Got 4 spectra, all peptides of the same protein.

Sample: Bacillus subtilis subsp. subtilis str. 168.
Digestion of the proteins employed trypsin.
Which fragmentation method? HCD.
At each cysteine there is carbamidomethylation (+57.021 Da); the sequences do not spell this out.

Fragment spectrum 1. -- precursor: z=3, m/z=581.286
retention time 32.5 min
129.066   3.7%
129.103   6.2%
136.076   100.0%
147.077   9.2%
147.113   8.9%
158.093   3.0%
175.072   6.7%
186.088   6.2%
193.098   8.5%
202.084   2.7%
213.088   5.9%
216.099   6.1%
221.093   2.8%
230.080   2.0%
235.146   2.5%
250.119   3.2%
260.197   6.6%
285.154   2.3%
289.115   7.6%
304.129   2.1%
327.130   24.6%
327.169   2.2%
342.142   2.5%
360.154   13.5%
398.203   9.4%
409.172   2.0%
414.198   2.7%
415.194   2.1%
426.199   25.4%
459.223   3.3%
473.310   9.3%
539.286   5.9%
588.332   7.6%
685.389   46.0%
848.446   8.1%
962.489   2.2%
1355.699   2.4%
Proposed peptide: SSNAVGYTNYPDNVIK
Confidence in the match: 0.99
Marked peaks: 147.113 = y1 | 260.197 = y2 | 473.310 = y4 | 588.332 = y5 | 685.389 = y6 | 848.446 = y7 | 962.489 = y8 | 175.072 = b2 | 289.115 = b3 | 360.154 = b4 | 459.223 = b5 | 129.103 = y1-H2O | 342.142 = b4-H2O | 147.077 = a2 | 158.093 = internal-NA-CO | 186.088 = internal-NA | 193.098 = internal-GY-CO | 202.084 = internal-SN | 213.088 = internal-PD | 216.099 = internal-TN | 221.093 = internal-GY | 230.080 = internal-DN | 285.154 = internal-NAV | 327.130 = internal-PDN | 426.199 = internal-PDNV | 539.286 = internal-PDNVI | 136.076 = imm. Y

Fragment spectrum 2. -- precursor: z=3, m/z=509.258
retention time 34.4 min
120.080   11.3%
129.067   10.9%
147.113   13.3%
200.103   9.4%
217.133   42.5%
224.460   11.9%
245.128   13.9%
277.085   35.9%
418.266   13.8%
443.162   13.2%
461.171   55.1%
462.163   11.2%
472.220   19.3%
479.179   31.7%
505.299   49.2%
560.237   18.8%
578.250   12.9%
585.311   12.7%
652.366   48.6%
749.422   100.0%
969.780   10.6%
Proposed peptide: M(+15.99)ETTVQAPFSGTIK
Confidence in the match: 0.99
Marked peaks: 147.113 = y1 | 418.266 = y4 | 505.299 = y5 | 652.366 = y6 | 749.422 = y7 | 277.085 = b2 | 479.179 = b4 | 578.250 = b5 | 461.171 = b4-H2O | 560.237 = b5-H2O | 200.103 = internal-QA | 217.133 = internal-PF-CO | 245.128 = internal-PF | 120.080 = imm. F

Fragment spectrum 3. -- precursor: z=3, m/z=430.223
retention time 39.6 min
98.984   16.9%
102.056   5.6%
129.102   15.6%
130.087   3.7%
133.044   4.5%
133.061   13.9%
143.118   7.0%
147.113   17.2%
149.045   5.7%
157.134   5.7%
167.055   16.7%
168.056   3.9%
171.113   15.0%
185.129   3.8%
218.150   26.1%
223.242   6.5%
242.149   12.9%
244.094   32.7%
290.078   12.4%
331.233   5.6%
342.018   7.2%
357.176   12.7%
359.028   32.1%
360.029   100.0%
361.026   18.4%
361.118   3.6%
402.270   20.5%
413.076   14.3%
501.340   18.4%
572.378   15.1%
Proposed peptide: DQICEAAVALAK
Confidence in the match: 0.99
Marked peaks: 147.113 = y1 | 218.150 = y2 | 331.233 = y3 | 402.270 = y4 | 501.340 = y5 | 572.378 = y6 | 244.094 = b2 | 357.176 = b3 | 129.102 = y1-H2O | 130.087 = y1-NH3 | 242.149 = internal-AAV | 361.118 = internal-CEA | 102.056 = imm. E | 133.044 = imm. C(cam)

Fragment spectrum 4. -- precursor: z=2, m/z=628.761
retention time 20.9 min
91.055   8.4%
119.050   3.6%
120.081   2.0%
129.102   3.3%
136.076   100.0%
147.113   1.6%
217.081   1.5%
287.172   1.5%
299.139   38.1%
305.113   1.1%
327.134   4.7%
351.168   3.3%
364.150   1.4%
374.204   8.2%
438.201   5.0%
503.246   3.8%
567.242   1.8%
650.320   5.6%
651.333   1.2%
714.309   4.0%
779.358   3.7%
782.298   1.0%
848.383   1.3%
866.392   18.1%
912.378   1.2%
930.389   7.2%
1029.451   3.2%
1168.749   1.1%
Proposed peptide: YYSEFESGM(+15.99)K
Confidence in the match: 0.99
Marked peaks: 147.113 = y1 | 351.168 = y3 | 438.201 = y4 | 567.242 = y5 | 714.309 = y6 | 930.389 = y8 | 327.134 = b2 | 129.102 = y1-H2O | 287.172 = y3-CH4SO | 374.204 = y4-CH4SO | 503.246 = y5-CH4SO | 779.358 = y7-CH4SO | 866.392 = y8-CH4SO | 912.378 = y8-H2O | 1029.451 = y9-CH4SO | 299.139 = a2 | 217.081 = internal-SE | 364.150 = internal-SEF | 120.081 = imm. F | 136.076 = imm. Y

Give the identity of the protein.
Pyruvate carboxylase (pyc, Q9KWU4).

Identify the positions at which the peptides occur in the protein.
DQICEAAVALAK (258-269), SSNAVGYTNYPDNVIK (616-631), YYSEFESGMK (814-823), METTVQAPFSGTIK (1113-1126).

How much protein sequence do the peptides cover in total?
5% of the sequence (52 out of 1148 residues).